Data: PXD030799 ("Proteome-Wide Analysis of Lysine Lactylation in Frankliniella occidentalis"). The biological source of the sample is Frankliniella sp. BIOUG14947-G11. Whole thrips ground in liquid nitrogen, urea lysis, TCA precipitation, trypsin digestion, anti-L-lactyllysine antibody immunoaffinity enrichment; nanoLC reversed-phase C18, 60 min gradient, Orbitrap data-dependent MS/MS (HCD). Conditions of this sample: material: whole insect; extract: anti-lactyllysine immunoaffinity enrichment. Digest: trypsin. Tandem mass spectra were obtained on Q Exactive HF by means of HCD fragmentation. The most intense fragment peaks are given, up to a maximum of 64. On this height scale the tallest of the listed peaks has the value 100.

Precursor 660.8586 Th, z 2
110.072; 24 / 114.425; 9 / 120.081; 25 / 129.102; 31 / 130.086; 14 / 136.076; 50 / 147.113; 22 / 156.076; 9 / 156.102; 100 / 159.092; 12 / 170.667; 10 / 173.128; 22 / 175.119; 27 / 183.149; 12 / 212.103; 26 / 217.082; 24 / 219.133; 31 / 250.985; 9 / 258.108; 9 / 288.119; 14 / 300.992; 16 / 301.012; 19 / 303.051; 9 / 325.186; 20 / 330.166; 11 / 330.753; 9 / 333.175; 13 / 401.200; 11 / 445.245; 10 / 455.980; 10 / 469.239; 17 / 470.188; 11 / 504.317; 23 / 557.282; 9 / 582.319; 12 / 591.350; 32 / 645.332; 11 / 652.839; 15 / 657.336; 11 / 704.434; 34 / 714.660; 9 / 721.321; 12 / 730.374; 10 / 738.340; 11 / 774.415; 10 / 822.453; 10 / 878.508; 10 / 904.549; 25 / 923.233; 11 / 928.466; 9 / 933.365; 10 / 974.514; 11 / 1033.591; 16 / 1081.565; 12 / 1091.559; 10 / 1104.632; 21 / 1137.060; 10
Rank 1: TDAEK[Lactyl]LSPFIK
Probability: 0.90
Modified residues: lactylation on K5 | Precursor mass error: +4.1 ppm | Bonds covered: 7 of 10 | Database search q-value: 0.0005
Fragment assignments: 147.113: y1 | 504.317: y4 | 591.350: y5 | 704.434: y6 | 904.549: y7 | 1033.591: y8 | 1104.632: y9 | 217.082: b2 | 288.119: b3 | 129.102: y1-H2O | 130.086: y1-NH3 | 401.200: internal AEK[Lactyl] | 445.245: internal LSPF | 120.081: imm(F)